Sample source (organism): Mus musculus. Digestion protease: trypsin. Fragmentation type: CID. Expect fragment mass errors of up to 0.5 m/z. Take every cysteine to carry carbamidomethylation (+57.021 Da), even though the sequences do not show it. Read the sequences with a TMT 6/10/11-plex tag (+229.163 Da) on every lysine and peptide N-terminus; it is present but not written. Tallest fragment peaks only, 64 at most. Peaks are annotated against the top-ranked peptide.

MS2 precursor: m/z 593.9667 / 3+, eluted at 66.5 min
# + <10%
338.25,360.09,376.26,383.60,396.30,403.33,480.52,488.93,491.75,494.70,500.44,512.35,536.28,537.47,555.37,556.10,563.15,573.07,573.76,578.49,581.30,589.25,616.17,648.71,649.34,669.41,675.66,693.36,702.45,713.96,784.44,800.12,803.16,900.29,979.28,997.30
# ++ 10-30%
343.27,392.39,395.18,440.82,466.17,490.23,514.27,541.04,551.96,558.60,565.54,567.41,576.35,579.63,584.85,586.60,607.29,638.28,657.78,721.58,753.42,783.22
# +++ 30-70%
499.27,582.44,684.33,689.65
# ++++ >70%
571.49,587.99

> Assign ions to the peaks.
y_2	338.25
b_1	343.27
b_5^2+	392.39
y_3	395.18
y_3 13C	396.30
b_6^2+	440.82
y_4	466.17
y_9-H2O^2+	490.23
y_9^2+	499.27
b_7^2+	514.27
b_3	555.37
y_5	567.41
b_8^2+	571.49
precursor-H2O^3+	587.99
b_9^2+	607.29
y_6	638.28
b_10^2+	657.78
b_4	669.41
b_11-H2O^2+	684.33
b_11^2+	693.36
y_7	753.42
b_5	783.22
y_8	900.29
y_9	997.30

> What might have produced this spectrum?
IPDNNPFDATAGYR
Estimated confidence: very high, 99%

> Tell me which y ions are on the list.
y2, y3, y4, y5, y6, y7, y8 and y9.

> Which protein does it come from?
Rab11 family-interacting protein 2 (Rab11fip2, G3XA57), residues 436 to 449.